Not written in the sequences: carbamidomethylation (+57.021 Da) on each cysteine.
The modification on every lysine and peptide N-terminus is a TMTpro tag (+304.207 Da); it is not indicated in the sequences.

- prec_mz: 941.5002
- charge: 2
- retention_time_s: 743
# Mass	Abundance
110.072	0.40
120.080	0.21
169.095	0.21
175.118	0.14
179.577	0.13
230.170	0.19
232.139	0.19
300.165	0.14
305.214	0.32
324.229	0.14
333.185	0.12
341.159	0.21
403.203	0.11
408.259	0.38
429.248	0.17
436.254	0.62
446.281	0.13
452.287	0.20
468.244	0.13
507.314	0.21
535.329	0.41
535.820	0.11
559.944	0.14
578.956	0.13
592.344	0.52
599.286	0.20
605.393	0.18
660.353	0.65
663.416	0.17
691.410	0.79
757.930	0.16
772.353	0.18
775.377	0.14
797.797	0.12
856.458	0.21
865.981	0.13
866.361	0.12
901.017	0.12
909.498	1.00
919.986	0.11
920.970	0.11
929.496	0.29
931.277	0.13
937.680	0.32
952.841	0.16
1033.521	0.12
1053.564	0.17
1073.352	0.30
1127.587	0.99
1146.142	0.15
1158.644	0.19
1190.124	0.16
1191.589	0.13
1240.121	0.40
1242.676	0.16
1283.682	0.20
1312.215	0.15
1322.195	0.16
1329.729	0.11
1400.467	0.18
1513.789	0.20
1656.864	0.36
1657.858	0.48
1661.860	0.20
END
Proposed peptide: MVGVPAALDM[Oxidation]MLTGR
Confidence: 50%
Other possibilities: MVGVPAALDMM[Oxidation]LTGR, probability 45%
Same sequence; the site is what is uncertain.
Taxon: Homo sapiens | Observed mass: 1880.986 Da
Peak identities for the leading candidate: 175.12 is y1 | 232.14 is y2 | 333.19 is y3 | 446.28 is y4 | 1191.59 is y11 | 436.25 is b1 | 535.33 is b2 | 592.34 is b3 | 691.41 is b4 | 1158.64 is b9 | 429.25 is y4-NH3 | 775.38 is y7-CH4SO | 1127.59 is y11-CH4SO | 1283.68 is y13-CH4SO | 408.26 is a1 | 663.42 is a4 | 909.50 is prec-CH4SO²⁺ | 403.20 is internal-MLTG | 468.24 is internal-PAALD | 305.21 is cleaved tag

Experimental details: Sample organism: Homo sapiens. Experimental condition: run type: fraction series; material: spinal cord tissue; extract: high-pH reversed-phase peptide fraction; fraction: 28. Proteolysis was carried out with trypsin. Mass spectrometer: Orbitrap Astral. Fragmentation method: HCD.